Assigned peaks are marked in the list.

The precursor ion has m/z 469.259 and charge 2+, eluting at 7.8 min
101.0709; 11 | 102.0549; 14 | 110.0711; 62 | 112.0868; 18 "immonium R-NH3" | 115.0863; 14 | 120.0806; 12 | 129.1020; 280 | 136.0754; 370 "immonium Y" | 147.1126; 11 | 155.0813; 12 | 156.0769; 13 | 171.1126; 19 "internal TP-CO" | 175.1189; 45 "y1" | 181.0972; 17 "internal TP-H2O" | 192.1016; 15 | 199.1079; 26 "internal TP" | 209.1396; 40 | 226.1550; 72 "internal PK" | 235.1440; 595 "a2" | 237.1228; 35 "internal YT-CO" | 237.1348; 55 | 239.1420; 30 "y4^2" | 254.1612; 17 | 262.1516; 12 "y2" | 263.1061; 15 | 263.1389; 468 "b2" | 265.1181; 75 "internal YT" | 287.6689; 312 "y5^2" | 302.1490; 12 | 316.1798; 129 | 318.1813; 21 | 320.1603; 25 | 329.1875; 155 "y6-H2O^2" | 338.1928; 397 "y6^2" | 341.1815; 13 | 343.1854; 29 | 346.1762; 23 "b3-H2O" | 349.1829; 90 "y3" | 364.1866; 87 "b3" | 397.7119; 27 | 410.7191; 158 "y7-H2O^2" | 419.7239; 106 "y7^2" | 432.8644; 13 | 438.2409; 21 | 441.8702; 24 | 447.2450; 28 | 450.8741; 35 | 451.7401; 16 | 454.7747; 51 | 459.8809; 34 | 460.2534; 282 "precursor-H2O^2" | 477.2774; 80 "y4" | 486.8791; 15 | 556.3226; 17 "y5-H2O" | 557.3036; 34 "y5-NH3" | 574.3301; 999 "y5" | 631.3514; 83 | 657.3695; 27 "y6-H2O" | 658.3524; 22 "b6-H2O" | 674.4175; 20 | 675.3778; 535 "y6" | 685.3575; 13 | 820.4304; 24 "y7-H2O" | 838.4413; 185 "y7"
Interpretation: VYTPKSSR
Match probability: 0.99
Not ruled out: nothing close
Modified residues: none | Monoisotopic mass: 936.5029 Da | Explained intensity: 82% | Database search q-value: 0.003 | Source protein: Casein kinase II subunit beta (CSNK2B, P67870) | Species: Homo sapiens

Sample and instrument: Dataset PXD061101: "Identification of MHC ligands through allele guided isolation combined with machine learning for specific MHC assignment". Organism(s): Homo sapiens. Conditions of this sample: strain: LP-1; material: cell line MHC class I immunopeptides; extract: 50% acetonitrile C18 elution. Which protease was used? None; the peptides were measured undigested. The instrument in this experiment was Q Exactive; ions were fragmented by HCD.